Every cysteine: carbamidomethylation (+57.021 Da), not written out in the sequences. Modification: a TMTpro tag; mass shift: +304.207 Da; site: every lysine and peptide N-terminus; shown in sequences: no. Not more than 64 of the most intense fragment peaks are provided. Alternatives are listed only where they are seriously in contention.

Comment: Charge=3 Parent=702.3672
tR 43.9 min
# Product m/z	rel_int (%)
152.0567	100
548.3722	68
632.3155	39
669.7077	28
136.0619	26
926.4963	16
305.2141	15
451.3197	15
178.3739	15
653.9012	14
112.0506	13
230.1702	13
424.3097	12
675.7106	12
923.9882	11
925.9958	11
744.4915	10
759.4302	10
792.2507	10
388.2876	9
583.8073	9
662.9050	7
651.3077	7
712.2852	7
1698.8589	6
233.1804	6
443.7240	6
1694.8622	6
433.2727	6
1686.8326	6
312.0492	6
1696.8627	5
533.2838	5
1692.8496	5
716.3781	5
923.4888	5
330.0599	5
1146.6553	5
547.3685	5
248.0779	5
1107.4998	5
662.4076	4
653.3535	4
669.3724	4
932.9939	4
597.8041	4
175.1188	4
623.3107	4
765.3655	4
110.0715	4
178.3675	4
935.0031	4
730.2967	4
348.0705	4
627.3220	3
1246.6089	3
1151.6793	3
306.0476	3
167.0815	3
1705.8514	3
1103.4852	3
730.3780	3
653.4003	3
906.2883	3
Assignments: 451.3197 y_1 +K | 548.3722 y_2 +P | 744.4915 y_4 +PV | 433.2727 b_1 +Q | 533.2838 b_7++ | 597.8041 b_8++ +E | 632.3155 b_9-H3PO4++ | 730.3780 b_11-H3PO4++ | 669.7077 precursor-H3PO4+++ | 305.2141 cleaved tag
Candidate: QQSSSSRES(ph)PVPK
Probability: 98%
Formula: C73[13C]14H148N21[15N]4O32P; Monoisotopic mass: 2104.0811 Da; Precursor mass error: -0.6 ppm; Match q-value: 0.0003; Protein's organism: Mus musculus; Measured neutral mass: 2104.080 Da; Order taken from the database: Q2-R7, P10-V11

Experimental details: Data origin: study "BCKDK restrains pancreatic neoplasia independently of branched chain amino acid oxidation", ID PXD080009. Organism(s): Mus musculus. The sample: material: pancreas tissue; extract: phosphopeptide enrichment (Fe-NTA). The enzyme used for digestion was trypsin. The instrument was Orbitrap Fusion Lumos, and the fragmentation method was HCD.